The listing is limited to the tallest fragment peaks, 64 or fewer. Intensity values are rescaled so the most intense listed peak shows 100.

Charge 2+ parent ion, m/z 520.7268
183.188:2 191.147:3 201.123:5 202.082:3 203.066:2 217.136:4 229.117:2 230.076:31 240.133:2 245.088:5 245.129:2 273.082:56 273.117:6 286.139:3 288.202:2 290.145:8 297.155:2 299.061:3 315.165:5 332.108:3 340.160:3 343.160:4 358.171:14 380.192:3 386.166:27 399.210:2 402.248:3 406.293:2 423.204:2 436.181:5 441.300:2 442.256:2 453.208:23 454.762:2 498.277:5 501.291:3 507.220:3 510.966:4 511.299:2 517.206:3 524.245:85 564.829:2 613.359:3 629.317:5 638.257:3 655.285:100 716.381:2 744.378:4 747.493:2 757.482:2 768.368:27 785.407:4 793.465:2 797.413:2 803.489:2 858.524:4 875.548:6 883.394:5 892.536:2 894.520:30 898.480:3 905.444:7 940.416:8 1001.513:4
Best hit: (carb)-GGDLMAYDR (high, 99%)
Formula: C42H65N13O16S
Calculated monoisotopic mass: 1039.4393 Da
Precursor mass error: -0.2 ppm
Matched intensity: 69%
Protein match: Heterogeneous nuclear ribonucleoprotein K (HNRNPK, P61978)
Residues: 317-325
Residues the ladder does not order: D8-R9
Interpreted peaks:
183.188 2 none
191.147 3 none
201.123 5 internal-DL-CO
202.082 3 none
203.066 2 none
217.136 4 internal-LM-CO
229.117 2 internal-DL
230.076 31 none
240.133 2 none
245.088 5 a(3)
245.129 2 internal-LM
273.082 56 b(3)
273.117 6 y(2)-NH3
286.139 3 internal-GDL
288.202 2 none
290.145 8 y(2)
297.155 2 none
299.061 3 none
315.165 5 none
332.108 3 none
340.160 3 none
343.160 4 none
358.171 14 a(4)
380.192 3 none
386.166 27 b(4)
399.210 2 none
402.248 3 none
406.293 2 none
423.204 2 none
436.181 5 y(3)-NH3
441.300 2 none
442.256 2 none
453.208 23 y(3)
454.762 2 none
498.277 5 none
501.291 3 none
507.220 3 y(4)-NH3
510.966 4 none
511.299 2 none
517.206 3 b(5)
524.245 85 y(4)
564.829 2 none
613.359 3 none
629.317 5 none
638.257 3 y(5)-NH3
655.285 100 y(5)
716.381 2 none
744.378 4 none
747.493 2 none
757.482 2 none
768.368 27 y(6)
785.407 4 none
793.465 2 none
797.413 2 none
803.489 2 none
858.524 4 none
875.548 6 none
883.394 5 y(7)
892.536 2 none
894.520 30 none
898.480 3 none
905.444 7 none
940.416 8 y(8)
1001.513 4 none

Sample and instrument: The sample material stems from Homo sapiens. Recorded for this sample: strain: BT-474; material: cultured breast cancer cells; extract: full proteome, hydrophilic strong anion exchange fractionation; fraction: 14. Peptides were produced with trypsin as the protease. Fragmentation technique: HCD.